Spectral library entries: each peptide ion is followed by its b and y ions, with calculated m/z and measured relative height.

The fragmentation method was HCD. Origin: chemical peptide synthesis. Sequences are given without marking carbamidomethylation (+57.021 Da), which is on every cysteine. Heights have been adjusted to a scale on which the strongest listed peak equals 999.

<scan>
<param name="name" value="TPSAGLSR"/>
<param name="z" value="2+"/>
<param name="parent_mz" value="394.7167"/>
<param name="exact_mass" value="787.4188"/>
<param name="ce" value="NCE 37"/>
<mz_array>175.119 199.108 262.151 286.140 344.193 357.177 375.235 432.257 503.294 527.282 590.326 687.378</mz_array>
<intensity_array>152 110 60 18 68 3 41 285 385 2 999 86</intensity_array>
<ann>"y1" "b2" "y2" "b3" "y7^2+" "b4" "y3" "y4" "y5" "b6" "y6" "y7"</ann>
</scan>

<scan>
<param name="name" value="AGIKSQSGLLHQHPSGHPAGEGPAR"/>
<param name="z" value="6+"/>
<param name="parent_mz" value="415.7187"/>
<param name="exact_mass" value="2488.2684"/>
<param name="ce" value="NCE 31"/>
<mz_array>129.066 172.108 175.119 200.619 246.156 343.209 377.696 378.188 400.230 446.225 512.247 518.252 529.273 546.812 549.941 566.778 579.304 586.294 606.643 610.841 635.308 635.654 657.331 679.370 729.389 754.384 767.867 1132.549</mz_array>
<intensity_array>148 253 267 34 570 312 607 356 517 72 158 135 140 35 124 292 103 999 35 42 132 69 396 83 73 609 57 77</intensity_array>
<ann>"b2" "y3^2+" "y1" "y4^2+" "y2" "y3" "y8^2+" "y12^3+" "y4" "y9^2+" "y15^3+" "y11^2+" "y5" "b11^2+" "y16^3+" "y12^2+" "b17^3+" "y6" "y18^3+" "b12^2+" "y13^2+" "y19^3+" "y7" "b13^2+" "b8" "y8" "y15^2+" "y12"</ann>
</scan>

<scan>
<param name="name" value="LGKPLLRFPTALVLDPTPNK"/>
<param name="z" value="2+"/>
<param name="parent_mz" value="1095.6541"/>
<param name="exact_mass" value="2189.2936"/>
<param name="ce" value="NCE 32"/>
<mz_array>147.113 261.156 358.208 459.256 556.309 654.414 671.336 778.530 818.003 946.554 1307.820 1519.972 1634.999 1833.100</mz_array>
<intensity_array>180 69 847 70 773 49 61 83 65 102 52 98 999 126</intensity_array>
<ann>"y1" "y2" "y3" "y4" "y5" "b12^2+" "y6" "b7" "b15^2+" "y17^2+" "b12" "b14" "b15" "b17"</ann>
</scan>

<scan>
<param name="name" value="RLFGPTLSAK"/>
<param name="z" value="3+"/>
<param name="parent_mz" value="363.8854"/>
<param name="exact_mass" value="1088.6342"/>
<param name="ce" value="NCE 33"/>
<mz_array>147.113 218.150 270.192 305.182 308.687 417.261 418.266 474.282 519.314 616.366 672.383 673.388</mz_array>
<intensity_array>522 203 431 378 50 212 234 999 176 22 48 34</intensity_array>
<ann>"y1" "y2" "b2" "y3" "y6^2+" "b3" "y4" "b4" "y5" "y6" "b6" "y7"</ann>
</scan>

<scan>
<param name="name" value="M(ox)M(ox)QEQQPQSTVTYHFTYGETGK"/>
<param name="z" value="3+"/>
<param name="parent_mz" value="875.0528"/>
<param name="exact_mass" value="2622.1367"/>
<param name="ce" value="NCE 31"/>
<mz_array>147.113 204.134 295.078 305.182 423.137 491.246 520.246 552.179 652.301 654.309 680.238 701.836 752.359 755.357 808.296 902.425 908.431 1039.484 1202.548 1303.595 1402.664 1590.743 1815.855</mz_array>
<intensity_array>90 88 384 248 195 163 60 271 70 166 82 53 66 258 241 380 999 318 100 383 68 180 85</intensity_array>
<ann>"y1" "y2" "b2" "y3" "b3" "y5" "y9^2+" "b4" "y11^2+" "y6" "b5" "y12^2+" "y13^2+" "y7" "b6" "y8" "y16^2+" "y9" "y10" "y11" "y12" "y14" "y16"</ann>
</scan>

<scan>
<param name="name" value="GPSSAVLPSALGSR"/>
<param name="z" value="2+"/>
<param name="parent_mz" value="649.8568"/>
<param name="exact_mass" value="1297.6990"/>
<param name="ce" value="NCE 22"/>
<mz_array>155.081 175.119 242.114 262.151 319.172 329.146 344.193 400.183 400.735 432.257 485.788 499.251 503.294 529.304 572.820 590.326 612.335 621.346 687.378 709.388 796.420 800.462 899.531 970.568 980.541 1037.563 1057.600 1124.595 1144.632</mz_array>
<intensity_array>35 7 61 4 36 42 3 166 3 20 1 217 11 4 6 23 458 20 999 13 5 388 272 66 10 2 41 2 30</intensity_array>
<ann>"b2" "y1" "b3" "y2" "y3" "b4" "y7^2+" "b5" "y8^2+" "y4" "y10^2+" "b6" "y5" "y11^2+" "y12^2+" "y6" "b7" "y13^2+" "y7" "b8" "b9" "y8" "y9" "y10" "b11" "b12" "y11" "b13" "y12"</ann>
</scan>

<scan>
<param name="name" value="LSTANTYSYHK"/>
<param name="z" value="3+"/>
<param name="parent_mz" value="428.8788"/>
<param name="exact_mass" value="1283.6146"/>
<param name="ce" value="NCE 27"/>
<mz_array>147.113 201.123 267.637 284.172 302.171 349.169 373.208 399.693 447.235 456.714 487.251 492.233 534.267 542.757 569.762 586.273 588.299 697.330 798.378 912.421 983.458</mz_array>
<intensity_array>177 333 38 379 12 29 12 79 169 302 44 398 999 518 14 825 83 618 485 670 415</intensity_array>
<ann>"y1" "b2" "y4^2+" "y2" "b3" "y5^2+" "b4" "y6^2+" "y3" "y7^2+" "b5" "y8^2+" "y4" "y9^2+" "b10^2+" "y10^2+" "b6" "y5" "y6" "y7" "y8"</ann>
</scan>

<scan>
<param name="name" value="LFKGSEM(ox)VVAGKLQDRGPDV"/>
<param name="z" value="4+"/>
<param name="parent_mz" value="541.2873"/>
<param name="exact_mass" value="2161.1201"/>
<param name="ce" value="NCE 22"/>
<mz_array>118.086 261.160 405.197 418.898 454.731 500.933 504.265 539.784 540.620 542.791 543.289 578.309 627.844 634.663 662.351 677.378 682.354 683.686 809.386 887.444 908.455</mz_array>
<intensity_array>40 76 305 121 274 87 226 52 60 200 122 999 862 455 63 317 89 629 127 34 129</intensity_array>
<ann>"y1" "b2" "b7^2+" "y12^3+" "b8^2+" "y14^3+" "b9^2+" "b10^2+" "b15^3+" "y10^2+" "y5" "y11^2+" "y12^2+" "y18^3+" "b6" "y13^2+" "b19^3+" "y19^3+" "b7" "y17^2+" "b8"</ann>
</scan>

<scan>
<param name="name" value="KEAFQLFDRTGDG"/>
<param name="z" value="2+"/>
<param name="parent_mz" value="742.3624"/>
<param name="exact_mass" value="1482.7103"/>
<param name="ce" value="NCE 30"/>
<mz_array>191.066 248.088 258.145 329.182 349.135 476.250 505.237 568.298 604.309 618.822 620.263 647.333 704.846 717.393 767.332 864.461 880.416 979.488 1008.474 1135.589 1155.543 1226.580 1355.623</mz_array>
<intensity_array>41 16 286 360 44 218 573 121 142 80 354 68 519 173 953 71 932 119 660 23 583 999 438</intensity_array>
<ann>"y2" "y3" "b2" "b3" "y4" "b4" "y5" "b9^2+" "b5" "b10^2+" "y6" "b11^2+" "b12^2+" "b6" "y7" "b7" "y8" "b8" "y9" "b9" "y10" "y11" "y12"</ann>
</scan>

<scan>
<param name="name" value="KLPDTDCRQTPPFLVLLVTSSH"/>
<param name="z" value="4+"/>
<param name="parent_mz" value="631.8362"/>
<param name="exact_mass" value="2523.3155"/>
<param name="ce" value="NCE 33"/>
<mz_array>156.077 242.186 243.109 265.632 322.174 330.141 339.239 378.716 405.864 431.188 438.215 454.266 470.566 493.740 519.589 530.257 557.284 557.769 590.307 608.293 643.341 655.379 656.819 670.341 705.346 756.425 778.880 799.414 835.422 855.493 884.956 927.998 941.498 968.578 998.040 1215.579</mz_array>
<intensity_array>999 90 354 28 33 358 9 33 44 714 28 37 33 7 13 761 46 14 17 219 543 10 60 36 35 245 724 23 857 87 569 23 157 14 21 23</intensity_array>
<ann>"y1" "b2" "y2" "y5^2+" "y6^2+" "y3" "b3" "y7^2+" "b10^3+" "y4" "b11^3+" "b4" "b12^3+" "b8^2+" "b13^3+" "y5" "b14^3+" "b9^2+" "b15^3+" "b10^2+" "y6" "y12^2+" "b11^2+" "b6" "b12^2+" "y7" "b13^2+" "y21^3+" "b14^2+" "y8" "b15^2+" "y16^2+" "b16^2+" "y9" "b17^2+" "b10"</ann>
</scan>

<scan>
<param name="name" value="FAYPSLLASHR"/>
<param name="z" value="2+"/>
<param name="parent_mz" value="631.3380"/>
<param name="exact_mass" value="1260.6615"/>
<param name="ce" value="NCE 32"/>
<mz_array>175.119 219.113 312.178 382.176 392.227 399.210 440.754 470.247 522.285 583.331 696.415 783.447 863.466 880.500 1043.563</mz_array>
<intensity_array>88 332 18 48 29 51 642 162 356 171 65 168 32 999 109</intensity_array>
<ann>"y1" "b2" "y2" "b3" "y7^2+" "y3" "y8^2+" "y4" "y9^2+" "y5" "y6" "y7" "b8" "y8" "y9"</ann>
</scan>